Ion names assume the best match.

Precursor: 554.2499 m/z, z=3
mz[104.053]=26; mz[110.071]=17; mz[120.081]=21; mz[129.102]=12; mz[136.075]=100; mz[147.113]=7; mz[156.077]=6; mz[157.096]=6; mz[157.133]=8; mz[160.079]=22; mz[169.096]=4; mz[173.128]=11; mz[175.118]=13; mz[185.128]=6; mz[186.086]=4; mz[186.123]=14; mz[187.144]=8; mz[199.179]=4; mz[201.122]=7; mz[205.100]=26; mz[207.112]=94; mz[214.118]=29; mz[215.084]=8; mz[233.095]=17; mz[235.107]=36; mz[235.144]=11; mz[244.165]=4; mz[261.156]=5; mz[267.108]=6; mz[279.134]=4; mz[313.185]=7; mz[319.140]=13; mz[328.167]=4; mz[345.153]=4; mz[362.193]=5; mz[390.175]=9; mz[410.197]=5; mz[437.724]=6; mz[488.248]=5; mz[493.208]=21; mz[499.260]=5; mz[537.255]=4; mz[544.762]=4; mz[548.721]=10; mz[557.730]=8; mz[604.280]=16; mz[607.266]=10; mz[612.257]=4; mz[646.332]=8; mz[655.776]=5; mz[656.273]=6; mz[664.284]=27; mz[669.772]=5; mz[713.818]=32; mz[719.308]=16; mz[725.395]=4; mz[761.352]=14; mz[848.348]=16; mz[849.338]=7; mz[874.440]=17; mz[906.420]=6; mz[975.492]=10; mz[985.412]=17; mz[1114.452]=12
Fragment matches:
175.118,y1
604.280,y5
719.308,y6
848.348,y7
985.412,y8
493.208,y8^2+
1114.452,y9
557.730,y9^2+
607.266,y10^2+
664.284,y11^2+
713.818,y12^2+
235.107,b2
548.721,y9-H2O^2+
655.776,y11-NH3^2+
207.112,a2
186.123,VN-CO internal
214.118,VN internal
267.108,EH internal
313.185,VNV internal
110.071,Imm-H
136.075,Imm-Y
656.273,y11-NH3^2+ isotope
Proposed peptide: AYVNVEHEDGGWER (almost certain)
Chemical formula: C72H101N21O25
Calculated monoisotopic mass: 1659.7277 Da
Precursor error: +0.1 ppm
Explained intensity: 58%
Measured neutral mass: 1659.728 Da
Order not shown by the fragments: A1-Y2, G10-E13

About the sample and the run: The sample was prepared from Arabidopsis thaliana. Sample conditions: material: anthers; time: flower stage 12-15; genotype: QQS overexpression (35S:QQS-GFP); extract: anti-GFP immunoprecipitation. Proteolysis: trypsin. Fragmentation: HCD; instrument: LTQ.